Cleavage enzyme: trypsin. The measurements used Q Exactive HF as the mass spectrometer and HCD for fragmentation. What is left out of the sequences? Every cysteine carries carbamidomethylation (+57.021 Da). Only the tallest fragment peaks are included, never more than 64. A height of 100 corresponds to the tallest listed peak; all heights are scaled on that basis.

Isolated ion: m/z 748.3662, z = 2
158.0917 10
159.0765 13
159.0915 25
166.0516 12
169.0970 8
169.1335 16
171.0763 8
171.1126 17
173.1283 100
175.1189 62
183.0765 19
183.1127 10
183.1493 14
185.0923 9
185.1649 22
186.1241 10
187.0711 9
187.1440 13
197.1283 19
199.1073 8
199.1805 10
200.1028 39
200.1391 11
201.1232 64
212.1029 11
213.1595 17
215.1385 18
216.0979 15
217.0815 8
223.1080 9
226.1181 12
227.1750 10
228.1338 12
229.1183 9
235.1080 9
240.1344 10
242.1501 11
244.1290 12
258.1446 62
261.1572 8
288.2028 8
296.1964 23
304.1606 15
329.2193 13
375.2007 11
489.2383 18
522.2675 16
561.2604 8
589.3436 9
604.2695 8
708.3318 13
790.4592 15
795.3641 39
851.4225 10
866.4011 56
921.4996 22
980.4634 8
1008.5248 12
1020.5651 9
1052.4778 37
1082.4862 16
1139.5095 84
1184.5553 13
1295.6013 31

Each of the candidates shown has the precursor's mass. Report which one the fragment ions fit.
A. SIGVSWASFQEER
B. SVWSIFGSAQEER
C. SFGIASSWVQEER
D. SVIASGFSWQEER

The answer is A.

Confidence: 99%
Peak annotations: 158.09 y1-NH3, 159.08 int(AS), 159.09 Imm-W, 171.11 int(IG), 173.13 a2, 175.12 y1, 183.11 b2-H2O, 201.12 b2, 226.12 int(GVS-H2O), 235.11 int(SF), 240.13 b3-H2O, 244.13 int(GVS), 258.14 b3, 304.16 y2, 561.26 y4, 708.33 y5, 795.36 y6, 866.40 y7, 1052.48 y8, 1139.51 y9, 1295.60 y11